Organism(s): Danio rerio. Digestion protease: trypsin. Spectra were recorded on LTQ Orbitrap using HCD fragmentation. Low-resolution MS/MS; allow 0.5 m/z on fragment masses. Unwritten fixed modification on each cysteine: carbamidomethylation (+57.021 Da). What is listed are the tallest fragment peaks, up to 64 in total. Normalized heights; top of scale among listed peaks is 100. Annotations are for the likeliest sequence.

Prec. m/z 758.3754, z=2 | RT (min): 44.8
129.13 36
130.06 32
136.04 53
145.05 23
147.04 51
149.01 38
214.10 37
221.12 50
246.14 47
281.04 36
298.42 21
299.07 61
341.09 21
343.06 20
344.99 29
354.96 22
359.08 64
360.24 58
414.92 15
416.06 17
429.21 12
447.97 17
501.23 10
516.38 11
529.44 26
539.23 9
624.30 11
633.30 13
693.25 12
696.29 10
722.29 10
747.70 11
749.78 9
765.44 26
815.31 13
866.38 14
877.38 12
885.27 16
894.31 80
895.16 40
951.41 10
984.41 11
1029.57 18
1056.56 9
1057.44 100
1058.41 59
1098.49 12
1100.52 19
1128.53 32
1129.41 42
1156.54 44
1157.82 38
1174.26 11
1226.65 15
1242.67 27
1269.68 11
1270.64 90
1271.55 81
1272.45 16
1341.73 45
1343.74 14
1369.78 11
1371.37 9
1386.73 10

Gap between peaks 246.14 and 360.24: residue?
A difference of 114.10 is observed; it matches asparagine (N), residue mass 114.04.

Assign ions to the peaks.
y1 (147.04) | y2 (246.14) | y3 (360.24) | y7 (866.38) | y8 (1029.57) | y11 (1343.74) | b7 (765.44) | b8 (894.31) | b9 (1057.44) | b9++ (529.44) | b10 (1156.54) | b11 (1270.64) | y1-H2O (129.13) | b6-NH3 (633.30) | b8-NH3 (877.38) | a2 (145.05) | immonium Y (136.04) | b8 13C (895.16) | b9 13C (1058.41) | b11 13C (1271.55)

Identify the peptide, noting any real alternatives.
1. TAASRYDEYVNVK	firm, 99%

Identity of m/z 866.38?
The peak at m/z 866.38 is y7: the last 7 residues (DEYVNVK), charge 1+.

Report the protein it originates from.
Programmed cell death 6-interacting protein (pdcd6ip, A0A8M2B6D5), residues 288 to 300.